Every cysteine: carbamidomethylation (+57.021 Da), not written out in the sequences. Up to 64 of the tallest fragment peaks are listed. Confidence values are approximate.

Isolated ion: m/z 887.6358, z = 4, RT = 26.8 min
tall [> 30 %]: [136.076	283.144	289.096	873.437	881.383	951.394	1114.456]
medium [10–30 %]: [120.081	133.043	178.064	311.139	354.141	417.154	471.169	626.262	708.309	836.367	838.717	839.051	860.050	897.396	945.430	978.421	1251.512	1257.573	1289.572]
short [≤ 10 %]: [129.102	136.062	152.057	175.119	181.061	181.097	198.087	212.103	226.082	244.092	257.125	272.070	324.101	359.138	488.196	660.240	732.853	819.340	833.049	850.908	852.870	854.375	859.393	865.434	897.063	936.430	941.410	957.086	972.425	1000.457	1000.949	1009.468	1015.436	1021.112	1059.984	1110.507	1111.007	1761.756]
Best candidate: FYCQQNEPNM(ox)TTQKGPENLHYDQGCQTSR, very high, 99%
PTMs: oxidation on M10
Bond coverage: 15 of 28
Measured neutral mass: 3546.514 Da
Annotated peaks:
120.08 → F immonium
133.04 → C(cam) immonium
136.08 → Y immonium
175.12 → y1
212.10 → int. PN
226.08 → int. NE-H2O
244.09 → int. NE
257.13 → int. QQ
283.14 → a2
289.10 → int. CQ
311.14 → b2
324.10 → int. YC
359.14 → int. PNM(ox)
417.15 → int. CQQ
471.17 → b3
626.26 → y10^2+
708.31 → y6
819.34 → y7-NH3
836.37 → y7
852.87 → y14^2+
860.05 → y22^3+
881.38 → y15^2+
936.43 → y16-H2O^2+
945.43 → y16^2+
951.39 → y8
1000.46 → y17-H2O^2+
1000.95 → y17-NH3^2+
1009.47 → y17^2+
1059.98 → y18^2+
1110.51 → y19^2+
1111.01 → y19^2+ M+1
1114.46 → y9
1251.51 → y10
1257.57 → y22-CH4SO^2+
1289.57 → y22^2+
1761.76 → y15

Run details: Origin (species): Homo sapiens. Experimental condition: clinical group: histologically normal; time: fetal; material: heart; extract: basic reversed-phase peptide fractionation; method: basic reversed-phase fractionation, LTQ Orbitrap Elite; fraction: 21. Digested with trypsin. Spectra were acquired by HCD fragmentation.